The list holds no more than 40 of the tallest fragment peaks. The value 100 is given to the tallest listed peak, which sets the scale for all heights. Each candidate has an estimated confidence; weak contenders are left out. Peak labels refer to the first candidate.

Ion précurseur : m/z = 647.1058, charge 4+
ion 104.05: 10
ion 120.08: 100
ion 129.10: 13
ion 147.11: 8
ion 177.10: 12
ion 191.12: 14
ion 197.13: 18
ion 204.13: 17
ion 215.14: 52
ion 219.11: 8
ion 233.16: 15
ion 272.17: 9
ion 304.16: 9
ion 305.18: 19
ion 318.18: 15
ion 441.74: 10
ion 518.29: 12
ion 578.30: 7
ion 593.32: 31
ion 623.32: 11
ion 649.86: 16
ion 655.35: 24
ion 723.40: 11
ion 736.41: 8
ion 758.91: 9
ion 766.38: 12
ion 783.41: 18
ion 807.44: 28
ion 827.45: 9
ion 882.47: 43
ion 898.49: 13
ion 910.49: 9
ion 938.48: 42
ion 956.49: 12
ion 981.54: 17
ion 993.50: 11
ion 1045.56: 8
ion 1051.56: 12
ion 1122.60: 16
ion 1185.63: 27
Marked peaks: 104.05 = imm M, 120.08 = imm F, 129.10 = y_1-H2O, 147.11 = y_1, 191.12 = int AF-CO, 204.13 = y_2, 215.14 = a_2, 219.11 = int AF, 304.16 = int GFV, 305.18 = y_3, 318.18 = int FLG, 441.74 = y_8++, 518.29 = y_5, 593.32 = y_11++, 623.32 = b_6-H2O, 649.86 = y_12++, 655.35 = y_6, 723.40 = y_13++, 736.41 = b_7-H2O, 758.91 = y_14++, 766.38 = y_7-NH3, 783.41 = y_7, 807.44 = b_8-H2O, 882.47 = y_8, 938.48 = b_9-H2O, 956.49 = b_9, 981.54 = y_9, 1051.56 = b_10-H2O, 1122.60 = b_11-H2O, 1185.63 = y_11
Top hit: ELANGRLAMLAFLGFVVQHNVTGK (confident)
Mods: none | Formula: C117H189N33O31S | Mass error: -0.3 ppm | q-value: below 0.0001 | Stretches of unproven order: E1-M9, G14-F15, N20-V21

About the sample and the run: Recorded for this sample: organism: Arabidopsis thaliana; strain: Col-0; material: purified chloroplasts from rosette leaves; time: about 9 weeks after sowing; medium: potting mix, short day (10 h light); extract: PreOmics iST lysis, S-trap tryptic digest. Peptides were produced with trypsin as the protease. Instrument = Q Exactive HF; fragmentation = HCD.